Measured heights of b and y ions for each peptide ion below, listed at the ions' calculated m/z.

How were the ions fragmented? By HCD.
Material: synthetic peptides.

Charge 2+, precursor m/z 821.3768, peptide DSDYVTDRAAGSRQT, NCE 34
[120.066,1%] y1
[203.066,6%] b2
[248.124,3%] y2
[318.093,38%] b3
[404.225,2%] y3
[423.731,69%] y8^2
[481.157,16%] b4
[481.244,3%] y9^2
[491.257,2%] y4
[531.768,3%] y10^2
[548.279,9%] y5
[580.225,4%] b5
[581.302,2%] y11^2
[619.316,8%] y6
[662.834,100%] y12^2
[690.353,15%] y7
[697.818,22%] b13^2
[720.347,5%] y13^2
[761.848,8%] b14^2
[763.863,57%] y14^2
[846.454,1%] y8
[952.401,3%] b8
[1023.438,1%] b9
[1094.475,3%] b10
[1151.496,2%] b11
[1238.528,2%] b12

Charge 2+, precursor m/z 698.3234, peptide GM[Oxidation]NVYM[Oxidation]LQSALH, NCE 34
[156.077,94%] y1
[205.064,100%] b2
[269.161,39%] y2
[319.107,96%] b3
[340.198,18%] y3
[418.175,24%] b4
[427.230,45%] y4
[489.739,7%] y8^2
[555.289,18%] y5
[668.373,34%] y6
[815.408,26%] y7
[978.471,55%] y8

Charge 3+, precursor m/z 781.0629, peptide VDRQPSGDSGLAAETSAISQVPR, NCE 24
[175.119,5%] y1
[272.172,90%] y2
[350.211,2%] y6^2
[371.204,1%] b3
[371.240,32%] y3
[479.769,4%] y9^2
[499.262,7%] b4
[499.299,23%] y4
[500.228,9%] b10^2
[544.291,2%] y10^2
[556.770,26%] b11^2
[579.809,2%] y11^2
[586.331,100%] y5
[592.289,45%] b12^2
[615.328,1%] y12^2
[627.807,41%] b13^2
[692.329,50%] b14^2
[699.415,77%] y6
[740.369,2%] b7
[742.852,33%] b15^2
[770.452,59%] y7
[786.368,13%] b16^2
[821.887,21%] b17^2
[855.396,7%] b8
[857.484,59%] y8
[878.429,20%] b18^2
[921.945,9%] b19^2
[942.428,4%] b9
[958.532,58%] y9
[985.974,9%] b20^2
[999.449,11%] b10
[1035.509,22%] b21^2
[1087.574,29%] y10
[1112.533,20%] b11
[1158.611,24%] y11
[1183.570,22%] b12
[1229.648,11%] y12
[1254.607,13%] b13
[1383.650,9%] b14
[1484.698,2%] b15
[1642.767,2%] b17

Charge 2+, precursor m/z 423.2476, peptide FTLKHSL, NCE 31
[110.071,29%] immonium H
[132.102,22%] y1
[219.134,23%] y2
[249.123,26%] b2
[299.190,5%] y5^2
[314.184,7%] b5^2
[349.713,24%] y6^2
[356.193,100%] y3
[357.700,8%] b6^2
[484.288,45%] y4
[597.372,48%] y5
[698.420,37%] y6
[714.393,5%] b6

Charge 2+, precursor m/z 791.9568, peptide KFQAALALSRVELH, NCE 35
[156.077,100%] y1
[269.161,22%] y2
[276.171,16%] b2
[398.203,5%] y3
[404.229,18%] b3
[475.266,14%] b4
[497.272,4%] y4
[519.309,2%] y9^2
[543.825,2%] b10^2
[546.303,17%] b5
[554.827,1%] y10^2
[590.346,2%] y11^2
[593.359,2%] b11^2
[653.373,6%] y5
[654.375,9%] y12^2
[657.880,11%] b12^2
[659.388,9%] b6
[714.422,5%] b13^2
[727.909,6%] y13^2
[730.425,6%] b7
[740.405,20%] y6
[843.509,3%] b8
[853.489,27%] y7
[924.526,56%] y8
[1037.610,42%] y9
[1086.642,3%] b10
[1108.647,45%] y10
[1179.684,45%] y11
[1185.710,2%] b11
[1307.743,18%] y12
[1314.753,11%] b12
[1427.837,2%] b13
[1454.811,4%] y13

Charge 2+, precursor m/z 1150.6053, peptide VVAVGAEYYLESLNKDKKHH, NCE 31
[156.077,54%] y1
[199.144,49%] b2
[270.181,100%] b3
[293.136,41%] y2
[369.250,16%] b4
[421.231,18%] y3
[426.271,8%] b5
[497.308,14%] b6
[549.326,35%] y4
[626.351,23%] b7
[664.353,16%] y5
[756.402,7%] y12^2
[789.414,20%] b8
[792.448,16%] y6
[837.934,10%] y13^2
[906.490,15%] y7
[937.973,8%] y15^2
[952.477,9%] b9
[966.484,18%] y16^2
[1016.018,22%] y17^2
[1019.574,14%] y8
[1051.537,30%] y18^2
[1073.071,11%] b19^2
[1106.607,35%] y9
[1194.604,9%] b11
[1235.649,21%] y10
[1348.733,25%] y11
[1511.797,19%] y12
[1674.860,14%] y13
[1931.961,10%] y16

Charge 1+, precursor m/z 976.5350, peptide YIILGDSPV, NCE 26
[215.139,46%] y2
[277.155,54%] b2
[302.171,14%] y3
[390.239,100%] b3
[417.198,2%] y4
[474.219,8%] y5
[503.323,33%] b4
[560.344,18%] b5
[587.304,80%] y6
[675.371,37%] b6
[700.388,32%] y7
[762.403,100%] b7
[859.456,4%] b8

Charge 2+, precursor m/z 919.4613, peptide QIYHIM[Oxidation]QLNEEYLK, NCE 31
[147.113,70%] y1
[242.150,45%] b2
[260.197,95%] y2
[405.213,20%] b3
[423.260,66%] y3
[542.272,56%] b4
[552.303,41%] y4
[579.292,8%] b9^2
[643.814,26%] b10^2
[655.356,40%] b5
[681.345,20%] y5
[708.335,30%] b11^2
[717.358,91%] y11^2
[789.867,17%] b12^2
[795.388,44%] y6
[798.890,100%] y12^2
[802.392,26%] b6
[855.432,28%] y13^2
[908.472,31%] y7
[930.450,7%] b7
[1036.531,22%] y8
[1043.534,34%] b8
[1157.577,6%] b9
[1183.566,66%] y9
[1286.620,8%] b10
[1296.650,45%] y10
[1415.662,30%] b11
[1433.709,26%] y11

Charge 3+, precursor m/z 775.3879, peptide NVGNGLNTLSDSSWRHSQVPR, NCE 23
[186.124,32%] y3^2
[214.119,20%] b2
[620.321,4%] y10^2
[721.350,8%] y12^2
[777.892,4%] y13^2
[828.416,8%] y14^2
[885.438,28%] y15^2
[941.980,8%] y16^2
[970.495,20%] b10
[1027.512,16%] y18^2
[1056.022,100%] y19^2

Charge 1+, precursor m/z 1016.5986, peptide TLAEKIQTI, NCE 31
[215.139,25%] b2
[286.176,33%] b3
[415.219,51%] b4
[543.314,31%] b5
[602.387,17%] y5
[656.398,100%] b6
[731.430,8%] y6
[784.456,41%] b7
[802.467,8%] y7
[885.504,12%] b8

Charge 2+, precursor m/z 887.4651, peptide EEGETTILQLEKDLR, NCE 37
[175.119,13%] y1
[259.092,8%] b2
[288.203,100%] y2
[316.114,8%] b3
[403.230,8%] y3
[445.157,4%] b4
[507.801,3%] y8^2
[531.325,16%] y4
[614.867,2%] y10^2
[647.252,3%] b6
[660.367,18%] y5
[665.390,3%] y11^2
[758.422,1%] y13^2
[773.452,29%] y6
[901.510,37%] y7
[1014.594,77%] y8
[1127.678,29%] y9
[1228.726,24%] y10
[1329.774,18%] y11
[1515.838,5%] y13